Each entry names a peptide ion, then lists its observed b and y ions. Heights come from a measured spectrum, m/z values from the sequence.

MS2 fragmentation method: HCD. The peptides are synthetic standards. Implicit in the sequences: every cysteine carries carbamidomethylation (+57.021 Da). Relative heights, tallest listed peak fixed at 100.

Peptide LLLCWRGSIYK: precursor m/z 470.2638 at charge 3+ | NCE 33
147.113 30 y1
227.175 20 b2
310.176 28 y2
340.259 1 b3
362.211 1 y6 2+
455.251 4 y7 2+
493.766 1 b8 2+
510.292 1 y4
535.266 28 y8 2+
567.314 2 y5
591.808 100 y9 2+
648.350 38 y10 2+
723.415 2 y6
909.494 10 y7
986.524 9 b8
1069.525 11 y8
1099.608 1 b9
1182.609 1 y9

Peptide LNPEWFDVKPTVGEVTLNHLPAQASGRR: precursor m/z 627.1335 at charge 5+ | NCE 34
130.085 2 y3 3+
175.119 28 y1
228.134 76 b2
325.187 2 b3
337.688 2 y6 2+
364.872 9 y10 3+
388.242 3 y3
402.887 6 y11 3+
421.733 84 y8 2+
440.581 6 y12 3+
474.264 14 y13 3+
475.274 3 y4
478.275 31 y9 2+
507.287 10 y14 3+
546.311 4 y5
546.805 30 y10 2+
550.301 2 y15 3+
569.308 16 y16 3+
602.331 12 y17 3+
603.826 50 y11 2+
636.013 5 y18 3+
660.368 35 y12 2+
668.364 58 y19 3+
674.369 3 y6
710.892 62 y13 2+
711.063 15 y20 3+
744.085 4 y21 3+
745.406 2 y7
760.426 35 y14 2+
782.428 8 y22 3+
824.948 14 y15 2+
831.450 10 y23 3+
842.459 26 y8
853.458 82 y16 2+
893.477 15 y24 3+
902.992 39 y17 2+
936.491 8 y25 3+
953.516 26 y18 2+
955.543 3 y9
1002.043 100 y19 2+
1066.090 11 y20 2+
1115.624 5 y21 2+
1173.138 5 y22 2+
1246.672 2 y23 2+

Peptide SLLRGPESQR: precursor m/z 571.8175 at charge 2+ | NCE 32
175.119 60 y1
201.123 39 b2
303.178 6 y2
314.207 6 b3
337.167 3 y6 2+
390.210 43 y3
415.217 12 y7 2+
470.309 42 b4
471.759 6 y8 2+
527.330 8 b5
528.301 5 y9 2+
616.305 22 y5
673.326 100 y6
753.425 48 b7
840.457 14 b8
968.516 31 b9